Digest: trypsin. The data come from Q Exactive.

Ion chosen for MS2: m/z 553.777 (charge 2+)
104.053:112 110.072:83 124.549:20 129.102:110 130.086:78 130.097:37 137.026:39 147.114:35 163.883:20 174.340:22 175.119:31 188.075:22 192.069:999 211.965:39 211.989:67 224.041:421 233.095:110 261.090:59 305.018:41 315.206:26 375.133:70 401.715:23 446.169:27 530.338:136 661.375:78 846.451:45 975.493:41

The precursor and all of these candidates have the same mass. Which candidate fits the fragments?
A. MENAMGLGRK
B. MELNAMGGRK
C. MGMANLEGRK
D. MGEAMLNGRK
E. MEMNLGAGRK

It's A: MENAMGLGRK.

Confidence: very high, 99%
Ion assignments:
- 104.05: imm. M
- 129.10: y1-H2O
- 130.09: y1-NH3
- 147.11: y1
- 233.10: a2
- 261.09: b2
- 375.13: b3
- 446.17: b4
- 530.34: y5
- 661.38: y6
- 846.45: y8
- 975.49: y9